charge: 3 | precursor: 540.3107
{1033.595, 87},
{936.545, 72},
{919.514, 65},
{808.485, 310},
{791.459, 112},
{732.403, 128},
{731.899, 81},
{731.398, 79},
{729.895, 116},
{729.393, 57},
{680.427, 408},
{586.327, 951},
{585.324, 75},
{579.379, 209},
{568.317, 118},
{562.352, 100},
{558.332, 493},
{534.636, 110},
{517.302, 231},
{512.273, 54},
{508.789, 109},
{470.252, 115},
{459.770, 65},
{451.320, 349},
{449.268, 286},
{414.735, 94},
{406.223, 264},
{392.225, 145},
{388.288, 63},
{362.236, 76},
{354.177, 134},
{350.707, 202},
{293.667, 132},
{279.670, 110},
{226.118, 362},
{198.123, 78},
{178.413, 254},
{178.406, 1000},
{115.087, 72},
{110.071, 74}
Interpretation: (+304.21)-GSHPQQTQK(+304.21)
Est. probability: 99%
Modifications: a TMTpro tag on the N-terminus and a TMTpro tag on K9 | Molecular formula: C57[13C]14H117N17[15N]4O21 | Monoisotopic mass: 1617.9084 Da | Mass error: +1.2 ppm | Protein: Torsin-1A-interacting protein 2 (TOR1AIP2, Q8NFQ8) | Protein positions: 187-195 | Species: Homo sapiens | Residues the ladder does not order: none
Fragment annotation: 451.320 y1, 579.379 y2, 680.427 y3, 808.485 y4, 936.545 y5, 1033.595 y6, 517.302 y6++, 362.236 b1, 449.268 b2, 586.327 b3, 293.667 b3++, 406.223 b5++, 470.252 b6++, 562.352 y2-NH3, 791.459 y4-NH3, 919.514 y5-NH3, 459.770 y5-H2O++, 508.789 y6-NH3++, 568.317 b3-H2O, 558.332 a3, 534.636 precursor-NH3+++, 198.123 internal PQ-CO, 226.118 internal PQ, 354.177 internal PQQ, 110.071 Imm-H

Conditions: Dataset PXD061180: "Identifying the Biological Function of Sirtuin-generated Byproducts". Organism: Homo sapiens. The sample: strain: HCT116; material: cell lysate; extract: soluble fraction after 48-58 °C heat gradient; multiplexed treatments: water control, O-acetyl-ADP-ribose, ADP-ribose, nicotinamide, NAD, AMP (1 mM each). Enzymatic digestion was performed using trypsin. The instrument in this experiment was Orbitrap Fusion Lumos; ions were fragmented by HCD.